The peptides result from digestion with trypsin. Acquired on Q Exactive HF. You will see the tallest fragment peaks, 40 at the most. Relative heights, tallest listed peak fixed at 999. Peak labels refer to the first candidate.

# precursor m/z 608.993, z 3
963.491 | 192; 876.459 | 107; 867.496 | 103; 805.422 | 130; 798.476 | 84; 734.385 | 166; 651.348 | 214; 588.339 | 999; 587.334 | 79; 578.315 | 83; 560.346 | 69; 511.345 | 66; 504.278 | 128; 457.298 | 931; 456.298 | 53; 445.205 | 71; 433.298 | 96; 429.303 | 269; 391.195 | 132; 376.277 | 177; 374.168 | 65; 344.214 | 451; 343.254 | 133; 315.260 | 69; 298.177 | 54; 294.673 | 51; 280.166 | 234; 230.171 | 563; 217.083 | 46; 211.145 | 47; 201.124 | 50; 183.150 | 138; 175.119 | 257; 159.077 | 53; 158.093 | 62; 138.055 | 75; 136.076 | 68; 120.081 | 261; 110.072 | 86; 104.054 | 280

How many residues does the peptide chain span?
Residue count: 14.

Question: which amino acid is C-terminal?
The residue is arginine (R).

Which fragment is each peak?
175.119 y1 +R; 391.195 y3 +SE; 504.278 y4 +L; 651.348 y5 +F; 344.214 b1 +[+229.1629]-N; 457.298 b2 +I; 588.339 b3 +M; 798.476 b5 +PL; 158.093 y1-NH3; 374.168 y3-NH3; 734.385 y6-CH4SO; 805.422 y7-CH4SO; 876.459 y8-CH4SO; 963.491 y9-CH4SO; 867.496 b6-H2O; 429.303 a2; 560.346 a3; 159.077 SA internal; 183.150 PL-CO internal; 201.124 LS internal; 211.145 PL internal; 217.083 SE internal; 280.166 PLS-H2O internal; 298.177 PLS internal; 104.054 M immonium; 120.081 F immonium; 230.171 tag ion

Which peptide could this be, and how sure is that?
[+229.1629]-NIMPLSAAM[+15.9949]FLSER
Probability correct: 0.99
Close rivals: none in contention

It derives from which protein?
Ryanodine receptor 1 (Ryr1, E9PZQ0), residues 1572 to 1585.

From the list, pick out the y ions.
y1, y3, y4 and y5.

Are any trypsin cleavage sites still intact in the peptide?
None present.

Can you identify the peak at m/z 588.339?
The peak at m/z 588.339 belongs to b3, i.e. the first 3 residues (NIM), charge 1+.